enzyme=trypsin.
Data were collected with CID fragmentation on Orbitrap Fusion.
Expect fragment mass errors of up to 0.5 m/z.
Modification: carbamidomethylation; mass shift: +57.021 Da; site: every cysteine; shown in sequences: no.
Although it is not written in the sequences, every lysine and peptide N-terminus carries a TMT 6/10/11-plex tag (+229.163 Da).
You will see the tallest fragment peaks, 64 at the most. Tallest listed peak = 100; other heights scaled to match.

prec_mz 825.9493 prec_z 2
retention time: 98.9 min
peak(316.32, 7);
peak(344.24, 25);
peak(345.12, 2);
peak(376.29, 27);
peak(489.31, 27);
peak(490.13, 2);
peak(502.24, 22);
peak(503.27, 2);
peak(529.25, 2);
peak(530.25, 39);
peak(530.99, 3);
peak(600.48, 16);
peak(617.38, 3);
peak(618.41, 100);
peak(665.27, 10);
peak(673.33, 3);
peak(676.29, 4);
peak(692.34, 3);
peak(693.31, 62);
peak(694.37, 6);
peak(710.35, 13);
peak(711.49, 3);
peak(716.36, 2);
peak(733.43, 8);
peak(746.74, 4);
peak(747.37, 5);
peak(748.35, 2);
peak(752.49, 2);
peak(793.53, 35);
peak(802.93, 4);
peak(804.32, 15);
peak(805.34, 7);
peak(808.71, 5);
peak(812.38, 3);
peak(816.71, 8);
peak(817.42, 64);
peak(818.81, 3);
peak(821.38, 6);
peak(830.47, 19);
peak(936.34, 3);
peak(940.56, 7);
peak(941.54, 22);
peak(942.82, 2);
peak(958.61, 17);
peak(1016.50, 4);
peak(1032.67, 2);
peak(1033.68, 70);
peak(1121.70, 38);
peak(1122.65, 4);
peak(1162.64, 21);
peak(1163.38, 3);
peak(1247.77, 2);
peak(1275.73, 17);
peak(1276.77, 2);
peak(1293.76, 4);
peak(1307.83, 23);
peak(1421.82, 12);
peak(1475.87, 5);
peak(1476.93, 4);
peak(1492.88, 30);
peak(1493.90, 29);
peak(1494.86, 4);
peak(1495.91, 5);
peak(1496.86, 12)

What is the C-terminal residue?
Lysine, symbol K.

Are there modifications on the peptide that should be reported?
No modification to report.

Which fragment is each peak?
y1 +K = 376.29, y2 +L = 489.31, y3 +E = 618.41, y4 +D = 733.43, y5 +P = 830.47, y6 +Q = 958.61, y7 +Y = 1121.70, y8 +W = 1307.83, b1 +N = 344.24, b2 +W = 530.25, b3 +Y = 693.31, b4 +Q = 821.38, b6 +PD = 1033.68, b7 +E = 1162.64, b8 +L = 1275.73, y3-H2O = 600.48, y4-NH3 = 716.36, y5-H2O = 812.38, y6-H2O = 940.56, y6-NH3 = 941.54, b3-NH3 = 676.29, b4-NH3 = 804.32, b6-NH3 = 1016.50, a1 = 316.32, a2 = 502.24, a3 = 665.27, y2 M+1 = 490.13, b3 M+1 = 694.37, b4-NH3 M+1 = 805.34, y7 M+1 = 1122.65, b8 M+1 = 1276.77

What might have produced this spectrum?
NWYQPDELK
Probability correct: 0.99
Could also be: none close

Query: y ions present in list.
y1, y2, y3, y4, y5, y6, y7 and y8.